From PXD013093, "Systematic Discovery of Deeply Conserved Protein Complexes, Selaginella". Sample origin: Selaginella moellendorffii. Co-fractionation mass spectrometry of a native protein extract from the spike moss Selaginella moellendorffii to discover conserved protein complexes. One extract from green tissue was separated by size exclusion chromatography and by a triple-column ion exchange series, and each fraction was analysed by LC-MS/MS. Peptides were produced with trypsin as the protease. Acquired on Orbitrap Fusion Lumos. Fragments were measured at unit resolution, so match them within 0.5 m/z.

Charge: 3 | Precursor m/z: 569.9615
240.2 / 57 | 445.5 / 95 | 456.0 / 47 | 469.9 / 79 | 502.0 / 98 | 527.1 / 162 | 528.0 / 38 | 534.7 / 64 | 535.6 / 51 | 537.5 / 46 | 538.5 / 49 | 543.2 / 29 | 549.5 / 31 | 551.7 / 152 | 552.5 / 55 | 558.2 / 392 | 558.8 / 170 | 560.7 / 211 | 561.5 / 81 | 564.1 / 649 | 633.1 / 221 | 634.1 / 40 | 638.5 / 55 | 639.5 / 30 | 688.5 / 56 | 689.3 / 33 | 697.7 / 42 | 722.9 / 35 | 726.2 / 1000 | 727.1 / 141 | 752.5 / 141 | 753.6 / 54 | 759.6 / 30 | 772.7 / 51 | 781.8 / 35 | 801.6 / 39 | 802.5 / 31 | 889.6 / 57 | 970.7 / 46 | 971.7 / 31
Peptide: EKGEYVLHNYTQVK
Probability correct: 99%
Close rivals: none in contention
PTMs: none
Theoretical neutral mass: 1706.8628 Da
Mass error: -0.1 ppm
Explained intensity: 60%
Bonds covered: 8 of 13
Observed mass: 1706.863 Da
Order taken from the database: E1-K2, Y10-K14
Fragment ions: 638.5 [y(5)], 752.5 [y(6)], 889.6 [y(7)], 445.5 [y(7) 2+], 502.0 [y(8) 2+], 551.7 [y(9) 2+], 633.1 [y(10) 2+], 697.7 [y(11) 2+], 726.2 [y(12) 2+], 240.2 [b(2)-H2O], 801.6 [b(7)-H2O], 527.1 [b(9)-H2O 2+ or y(13) 3+], 564.1 [prec-H2O 3+], 639.5 [y(5) isotope], 753.6 [y(6) isotope]